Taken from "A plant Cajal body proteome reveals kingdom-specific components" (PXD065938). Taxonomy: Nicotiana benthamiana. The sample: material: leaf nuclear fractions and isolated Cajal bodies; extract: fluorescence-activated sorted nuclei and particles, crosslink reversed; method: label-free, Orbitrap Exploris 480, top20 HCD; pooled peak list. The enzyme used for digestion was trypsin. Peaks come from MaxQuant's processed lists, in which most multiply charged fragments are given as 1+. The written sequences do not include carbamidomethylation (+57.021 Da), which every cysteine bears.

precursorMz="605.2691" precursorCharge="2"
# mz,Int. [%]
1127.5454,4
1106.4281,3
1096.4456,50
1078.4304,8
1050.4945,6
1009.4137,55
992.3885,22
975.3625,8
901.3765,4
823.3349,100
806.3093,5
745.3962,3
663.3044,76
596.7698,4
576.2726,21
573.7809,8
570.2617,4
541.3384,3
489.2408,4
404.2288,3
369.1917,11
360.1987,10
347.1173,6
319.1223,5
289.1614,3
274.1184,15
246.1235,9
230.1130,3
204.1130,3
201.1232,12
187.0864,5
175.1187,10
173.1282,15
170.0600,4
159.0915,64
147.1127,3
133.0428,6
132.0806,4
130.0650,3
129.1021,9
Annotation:
* 175.1187 = y1
* 289.1614 = y2
* 360.1987 = y3
* 489.2408 = y4
* 576.2726 = y5
* 663.3044 = y6
* 823.3349 = y7
* 1009.4137 = y8
* 1096.4456 = y9
* 201.1232 = b2
* 806.3093 = y7-NH3
* 992.3885 = y8-NH3
* 1078.4304 = y9-H2O
* 369.1917 = b3-H2O
* 173.1282 = a2
* 246.1235 = int SW-CO
* 274.1184 = int SW
* 319.1223 = int WC-CO
* 347.1173 = int WC
* 133.0428 = imm C(cam)
* 159.0915 = imm W
ID: ISWCSSEANR, probability 99%
PTMs: only the fixed ones
Formula: C49H76N16O18S
Monoisotopic mass: 1208.5244 Da
Mass error: -0.6 ppm
Explained intensity: 86%
Precursor neutral mass: 1208.524 Da
Residues whose order the peaks leave open: none